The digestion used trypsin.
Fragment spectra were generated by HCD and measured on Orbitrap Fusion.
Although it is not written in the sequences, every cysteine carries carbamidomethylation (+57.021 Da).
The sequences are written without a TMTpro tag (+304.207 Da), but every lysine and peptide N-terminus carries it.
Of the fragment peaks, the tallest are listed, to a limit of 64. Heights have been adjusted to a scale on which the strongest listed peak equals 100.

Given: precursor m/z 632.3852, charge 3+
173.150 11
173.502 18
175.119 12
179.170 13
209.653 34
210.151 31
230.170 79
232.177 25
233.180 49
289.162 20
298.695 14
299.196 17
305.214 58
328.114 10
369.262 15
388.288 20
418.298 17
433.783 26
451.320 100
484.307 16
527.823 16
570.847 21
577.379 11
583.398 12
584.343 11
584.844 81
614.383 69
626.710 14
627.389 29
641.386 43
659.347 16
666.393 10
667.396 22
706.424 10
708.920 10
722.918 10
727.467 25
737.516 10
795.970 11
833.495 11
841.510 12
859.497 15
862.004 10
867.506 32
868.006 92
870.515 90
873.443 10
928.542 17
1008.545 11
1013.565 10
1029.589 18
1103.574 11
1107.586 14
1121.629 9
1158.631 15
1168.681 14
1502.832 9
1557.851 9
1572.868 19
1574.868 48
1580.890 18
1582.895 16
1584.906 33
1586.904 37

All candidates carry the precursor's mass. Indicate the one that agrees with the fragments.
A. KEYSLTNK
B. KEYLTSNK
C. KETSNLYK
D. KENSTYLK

KETSNLYK, labeled C. Matching the b and y ions to the spectrum gives 7 for A, 7 for B, 16 for C and 10 for D.

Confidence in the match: confident, 99%
Ion assignments: 305.214 (intact tag); 369.262 (b1^2); 433.783 (b2^2); 451.320 (y1); 484.307 (b3^2); 527.823 (b4^2); 584.844 (b5^2); 614.383 (y2); 626.710 (precursor-NH3^3); 641.386 (b6^2); 722.918 (b7^2); 727.467 (y3); 737.516 (b1); 841.510 (y4); 928.542 (y5); 1029.589 (y6); 1158.631 (y7); 1168.681 (b5)